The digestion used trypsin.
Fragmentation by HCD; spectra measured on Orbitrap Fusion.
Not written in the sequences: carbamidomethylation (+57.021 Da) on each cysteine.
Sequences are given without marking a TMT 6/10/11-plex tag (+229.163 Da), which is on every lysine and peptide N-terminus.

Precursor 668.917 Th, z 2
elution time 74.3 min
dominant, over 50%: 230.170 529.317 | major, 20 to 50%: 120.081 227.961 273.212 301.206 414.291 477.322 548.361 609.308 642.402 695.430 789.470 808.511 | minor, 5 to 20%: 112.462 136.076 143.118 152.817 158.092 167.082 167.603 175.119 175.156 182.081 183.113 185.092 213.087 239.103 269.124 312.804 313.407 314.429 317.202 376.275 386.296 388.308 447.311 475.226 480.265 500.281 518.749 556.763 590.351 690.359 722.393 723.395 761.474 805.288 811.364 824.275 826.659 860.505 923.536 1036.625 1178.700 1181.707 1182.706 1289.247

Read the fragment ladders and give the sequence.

Precursor m/z 668.917, charge 2+, neutral mass 1335.819 Da.

y ions read from the C-terminal end; the starting point is water plus a proton (19.018):
y1 376.275: +357.257 = K(+229.16)
y2 477.322: +101.047 = T
y3 548.361: +71.039 = A
y4 695.430: +147.069 = F
y5 808.511: +113.081 = L/I
y6 923.536: +115.025 = D
y7 1036.625: +113.089 = L/I
Going from the last y ion to the whole peptide (MH+): 300.20 = A with the terminal +229.16

b series, read from the N-terminus, beginning at a proton (1.007):
b1 301.206: +300.199 = A with the terminal +229.16
b2 414.291: +113.085 = L/I
b3 529.317: +115.026 = D
b4 642.402: +113.085 = L/I
b5 789.470: +147.068 = F
b6 860.505: +71.035 = A
From: last b ion; to: whole peptide (MH+ - H2O); difference: 458.31 = a gap consistent with K(+229.16) + T

Matched to ALDIFATK, 1335.817 Da calc. The steps do not tell L from I, so the letters chosen there are not shown by the ladders.

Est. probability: 0.99
Labelled peaks: Imm-F = 120.081, cleaved tag = 230.170, a1 = 273.212, b1 = 301.206, y1 = 376.275, a2 = 386.296, b2 = 414.291, y2 = 477.322, b3 = 529.317, y3 = 548.361, b4 = 642.402, y4 = 695.430, a5 = 761.474, b5 = 789.470, y5 = 808.511, b6 = 860.505, y6 = 923.536, y7 = 1036.625